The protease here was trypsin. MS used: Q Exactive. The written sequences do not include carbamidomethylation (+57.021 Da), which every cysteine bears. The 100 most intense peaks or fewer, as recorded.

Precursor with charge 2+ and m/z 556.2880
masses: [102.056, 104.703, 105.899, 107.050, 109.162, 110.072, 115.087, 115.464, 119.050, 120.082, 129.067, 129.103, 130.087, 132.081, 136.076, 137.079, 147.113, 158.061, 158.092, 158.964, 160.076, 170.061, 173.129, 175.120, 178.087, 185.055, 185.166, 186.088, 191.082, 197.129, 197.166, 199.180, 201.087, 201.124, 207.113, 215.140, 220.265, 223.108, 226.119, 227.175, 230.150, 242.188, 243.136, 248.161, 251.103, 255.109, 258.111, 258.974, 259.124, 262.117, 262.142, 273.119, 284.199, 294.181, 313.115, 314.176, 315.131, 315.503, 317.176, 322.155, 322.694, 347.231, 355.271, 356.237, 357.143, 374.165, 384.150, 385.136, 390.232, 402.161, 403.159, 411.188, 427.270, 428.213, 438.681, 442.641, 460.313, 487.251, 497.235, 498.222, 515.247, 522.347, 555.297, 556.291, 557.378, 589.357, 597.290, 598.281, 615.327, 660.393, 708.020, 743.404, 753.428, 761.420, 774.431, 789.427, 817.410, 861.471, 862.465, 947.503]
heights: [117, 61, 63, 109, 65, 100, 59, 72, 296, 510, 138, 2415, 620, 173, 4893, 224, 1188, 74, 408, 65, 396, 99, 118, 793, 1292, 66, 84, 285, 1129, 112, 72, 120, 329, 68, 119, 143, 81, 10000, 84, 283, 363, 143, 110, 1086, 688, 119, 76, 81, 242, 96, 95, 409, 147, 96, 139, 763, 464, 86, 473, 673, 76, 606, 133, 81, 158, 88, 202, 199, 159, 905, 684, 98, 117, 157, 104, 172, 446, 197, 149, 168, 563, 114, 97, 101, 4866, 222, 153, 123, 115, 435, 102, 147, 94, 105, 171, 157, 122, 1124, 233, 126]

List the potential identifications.
SYSNAELVTK 0.99

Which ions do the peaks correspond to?
mz,ion
147.113,y1
248.161,y2
347.231,y3
460.313,y4
589.357,y5
660.393,y6
774.431,y7
861.471,y8
251.103,b2
129.103,y1-H2O
130.087,y1-NH3
230.150,y2-H2O
223.108,a2
158.092,NA-CO internal
173.129,VT-CO internal
186.088,NA internal
201.087,AE internal
201.124,VT internal
215.140,EL-CO internal
243.136,EL internal
255.109,SNA-H2O internal
273.119,SNA internal
315.131,NAE internal
402.161,SNAE internal
428.213,NAEL internal
102.056,immonium E
136.076,immonium Y
137.079,immonium Y 13C

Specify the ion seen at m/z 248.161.
Assignment for m/z 248.161: y2, i.e. the last 2 residues (TK), charge 1+.